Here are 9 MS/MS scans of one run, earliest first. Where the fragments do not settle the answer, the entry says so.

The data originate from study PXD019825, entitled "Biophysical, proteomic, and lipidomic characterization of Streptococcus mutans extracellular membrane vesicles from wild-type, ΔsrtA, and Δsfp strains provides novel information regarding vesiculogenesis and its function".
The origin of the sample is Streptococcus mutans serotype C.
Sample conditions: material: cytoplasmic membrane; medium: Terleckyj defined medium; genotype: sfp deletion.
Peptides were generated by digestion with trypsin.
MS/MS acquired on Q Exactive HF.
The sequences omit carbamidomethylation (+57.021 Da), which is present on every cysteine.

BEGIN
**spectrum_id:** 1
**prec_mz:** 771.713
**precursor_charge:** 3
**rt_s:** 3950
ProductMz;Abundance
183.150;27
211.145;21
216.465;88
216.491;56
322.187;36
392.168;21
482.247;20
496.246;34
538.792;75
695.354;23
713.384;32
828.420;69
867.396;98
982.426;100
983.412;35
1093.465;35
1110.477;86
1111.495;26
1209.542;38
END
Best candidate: LREEGKDYIVQDGDIMEFR [0.99]
Modifications: none; Matched intensity: 60%
Peak identities: 982.426 is y8, 867.396 is y7, 1110.477 is y9, 828.420 is b7, 1209.542 is y10, 322.187 is y2, 1093.465 is y9-NH3, 496.246 is b8(2+), 713.384 is b6, 695.354 is y5

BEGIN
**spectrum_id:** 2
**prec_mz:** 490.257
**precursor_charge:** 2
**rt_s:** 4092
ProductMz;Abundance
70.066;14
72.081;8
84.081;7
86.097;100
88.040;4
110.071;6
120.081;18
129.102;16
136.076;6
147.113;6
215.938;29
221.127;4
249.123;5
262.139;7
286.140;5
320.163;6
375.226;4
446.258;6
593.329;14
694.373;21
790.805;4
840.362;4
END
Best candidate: DGLTFALDK [0.99]
Modifications: none; Matched intensity: 74%
Peak identities: 86.097 is Imm-L/I, 694.373 is y6, 120.081 is Imm-F, 129.102 is y1-H2O, 593.329 is y5, 262.139 is y2, 84.081 is Imm-K-NH3, 147.113 is y1, 446.258 is y4, 249.123 is internal TF, 286.140 is b3, 221.127 is internal TF-CO, 375.226 is y3, 88.040 is a1

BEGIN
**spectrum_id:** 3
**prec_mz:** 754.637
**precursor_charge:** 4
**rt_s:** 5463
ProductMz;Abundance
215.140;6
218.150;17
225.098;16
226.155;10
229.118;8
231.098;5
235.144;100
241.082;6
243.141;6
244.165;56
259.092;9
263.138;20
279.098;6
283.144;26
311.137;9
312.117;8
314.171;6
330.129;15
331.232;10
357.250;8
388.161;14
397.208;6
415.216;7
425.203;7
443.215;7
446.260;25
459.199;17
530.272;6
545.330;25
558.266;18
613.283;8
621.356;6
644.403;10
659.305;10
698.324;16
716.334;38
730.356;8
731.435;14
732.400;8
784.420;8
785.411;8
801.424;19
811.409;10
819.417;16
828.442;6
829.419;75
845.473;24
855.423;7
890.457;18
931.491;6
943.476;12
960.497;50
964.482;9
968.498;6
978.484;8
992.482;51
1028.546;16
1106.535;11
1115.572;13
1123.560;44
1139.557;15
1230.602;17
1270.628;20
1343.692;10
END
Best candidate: YVEEALLNKPEEEKIDSPFYTYLPK [0.90]
Modifications: none; Matched intensity: 30%
Peak identities: 235.144 is a2, 244.165 is y2, 263.138 is b2, 1230.602 is y10, 1028.546 is y8, 330.129 is internal EEA, 1115.572 is y9, 1343.692 is y11, 226.155 is y2-H2O, 312.117 is internal EEA-H2O, 784.420 is y6, 613.283 is internal PEEEK, 978.484 is y16(2+), 357.250 is y3, 443.215 is internal EEAL, 314.171 is internal EAL, 621.356 is y5, 931.491 is y7
Likely also present: SHYAVTGLYFYDNSVVDIAK [z=3] - 218.150 is y2, 225.098 is b2, 331.232 is y3, 388.161 is b3, 446.260 is y4, 459.199 is b4, 545.330 is y5, 558.266 is b5, 716.334 is b7, 829.419 is b8, 845.473 is y8, 960.497 is y9, 992.482 is b9, 1123.560 is y10, 1139.557 is b10, 1270.628 is y11

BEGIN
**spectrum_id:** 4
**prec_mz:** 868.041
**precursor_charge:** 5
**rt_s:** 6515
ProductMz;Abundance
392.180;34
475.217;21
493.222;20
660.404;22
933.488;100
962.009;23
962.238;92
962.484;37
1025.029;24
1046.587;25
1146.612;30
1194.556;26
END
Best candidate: DYITPEVEQDKDLIGDLTNKDVLHLQCHLGTDTISLAR [0.60]
Peak identities: 933.488 is y9, 392.180 is b3, 1046.587 is y10, 1025.029 is y18(2+), 660.404 is y6, 475.217 is b4-H2O, 493.222 is b4

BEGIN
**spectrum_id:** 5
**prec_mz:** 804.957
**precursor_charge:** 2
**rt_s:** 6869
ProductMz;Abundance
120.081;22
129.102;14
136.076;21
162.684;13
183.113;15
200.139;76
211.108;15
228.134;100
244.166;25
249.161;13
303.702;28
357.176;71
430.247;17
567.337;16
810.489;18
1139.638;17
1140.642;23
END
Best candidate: NLEILDTPGILWPK [0.90]
Modifications: none; Matched intensity: 75%
Peak identities: 228.134 is b2, 200.139 is a2, 357.176 is b3, 244.166 is y2, 1140.642 is y10+i, 810.489 is y7, 430.247 is y3, 1139.638 is y10, 211.108 is b2-NH3, 129.102 is y1-H2O

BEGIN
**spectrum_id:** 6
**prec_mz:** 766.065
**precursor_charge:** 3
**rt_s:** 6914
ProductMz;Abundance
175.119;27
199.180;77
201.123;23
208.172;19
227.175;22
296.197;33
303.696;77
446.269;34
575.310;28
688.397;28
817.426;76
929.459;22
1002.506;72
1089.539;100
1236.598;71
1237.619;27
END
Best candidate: IISISGDGGFLFSGQELETAVR [0.90]
Modifications: none; Matched intensity: 83%
Peak identities: 1089.539 is y10, 199.180 is a2, 817.426 is y7, 1002.506 is y9, 1236.598 is y11, 446.269 is y4, 296.197 is b3-H2O, 575.310 is y5, 688.397 is y6, 175.119 is y1, 201.123 is internal IS, 929.459 is b10-H2O, 227.175 is b2

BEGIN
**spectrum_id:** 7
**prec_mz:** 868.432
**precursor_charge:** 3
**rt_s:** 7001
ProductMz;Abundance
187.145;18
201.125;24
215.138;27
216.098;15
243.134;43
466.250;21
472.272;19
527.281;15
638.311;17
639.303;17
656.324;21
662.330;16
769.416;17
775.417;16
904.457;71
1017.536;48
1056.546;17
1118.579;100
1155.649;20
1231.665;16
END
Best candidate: ELVENAIDADSSQITIEIEESGLK [0.90]
Modifications: none; Matched intensity: 76%
Peak identities: 1118.579 is y10, 904.457 is y8, 1017.536 is y9, 243.134 is b2, 215.138 is a2, 656.324 is b6, 638.311 is b6-H2O, 639.303 is b6-NH3, 769.416 is b7, 1231.665 is y11, 662.330 is y6, 775.417 is y7, 216.098 is internal SQ

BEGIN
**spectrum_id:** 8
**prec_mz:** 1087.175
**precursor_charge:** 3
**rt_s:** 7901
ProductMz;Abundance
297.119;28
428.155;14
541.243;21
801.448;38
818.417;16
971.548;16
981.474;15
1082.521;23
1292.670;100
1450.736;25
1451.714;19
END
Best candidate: QGQMLEYAEYVGNYYGTPLTYVNETLDK [0.60]
Peak identities: 1292.670 is y11, 297.119 is b3-NH3, 1450.736 is y13, 1082.521 is y9, 541.243 is b5-NH3, 818.417 is y7, 981.474 is y8, 428.155 is b4-NH3

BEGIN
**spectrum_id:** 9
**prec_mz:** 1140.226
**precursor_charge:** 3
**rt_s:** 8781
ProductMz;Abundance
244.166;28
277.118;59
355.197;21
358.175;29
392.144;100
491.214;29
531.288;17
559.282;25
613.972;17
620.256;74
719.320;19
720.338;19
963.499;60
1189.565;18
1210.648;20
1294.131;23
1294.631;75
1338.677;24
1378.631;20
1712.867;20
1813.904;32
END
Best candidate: EVFEDVLPISNFTDTMELEFVGYELKEPK [0.60]
Peak identities: 392.144 is internal FED, 620.256 is b5, 963.499 is y8, 358.175 is b3-H2O, 491.214 is internal VFED, 244.166 is y2, 559.282 is internal PISNF, 1338.677 is y11, 1294.131 is y22(2+), 355.197 is y3-H2O, 719.320 is b6